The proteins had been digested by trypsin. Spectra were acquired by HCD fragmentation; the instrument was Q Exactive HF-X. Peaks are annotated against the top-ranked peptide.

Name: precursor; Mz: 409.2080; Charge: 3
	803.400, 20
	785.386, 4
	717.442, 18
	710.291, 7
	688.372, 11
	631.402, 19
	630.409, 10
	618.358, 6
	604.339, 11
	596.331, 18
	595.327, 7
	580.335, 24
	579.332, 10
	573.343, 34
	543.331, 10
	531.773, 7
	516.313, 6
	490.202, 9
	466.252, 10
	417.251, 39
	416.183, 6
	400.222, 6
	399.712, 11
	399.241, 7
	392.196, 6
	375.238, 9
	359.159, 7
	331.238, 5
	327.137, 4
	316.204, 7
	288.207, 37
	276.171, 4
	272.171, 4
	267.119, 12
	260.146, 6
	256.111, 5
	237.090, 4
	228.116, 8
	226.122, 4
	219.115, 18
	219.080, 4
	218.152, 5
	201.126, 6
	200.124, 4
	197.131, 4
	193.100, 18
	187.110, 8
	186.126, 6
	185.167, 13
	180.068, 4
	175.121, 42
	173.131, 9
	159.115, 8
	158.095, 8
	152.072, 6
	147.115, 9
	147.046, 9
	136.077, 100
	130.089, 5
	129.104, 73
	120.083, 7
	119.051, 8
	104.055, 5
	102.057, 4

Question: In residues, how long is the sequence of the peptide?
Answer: Peptide length = 10 residues.

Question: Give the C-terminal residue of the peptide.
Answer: R (arginine).

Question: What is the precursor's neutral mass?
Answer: 1224.602 Da, where the mass equals 3 times (m/z − 1.00728).

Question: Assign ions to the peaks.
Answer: 136.077 is imm Y; 175.121 is y1; 417.251 is y3; 288.207 is y2; 573.343 is y5; 803.400 is y7; 267.119 is a2; 688.372 is y6; 466.252 is y8^2+; 490.202 is internal-MKDN(+0.98); 158.095 is y1-NH3; 359.159 is internal-KDN(+0.98); 399.241 is y3-H2O; 710.291 is b6; 531.773 is y9^2+; 400.222 is y3-NH3; 416.183 is internal-KDN(+0.98)G; 260.146 is internal-MK; 104.055 is imm M; 102.057 is imm E; 200.124 is y3-H2O^2+; 785.386 is y7-H2O; 327.137 is b5^2+

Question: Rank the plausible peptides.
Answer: YMKDN(+0.98)GVEIR [99%]

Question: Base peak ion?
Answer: The identity of the m/z 136.077 peak is imm Y: the immonium ion of tyrosine.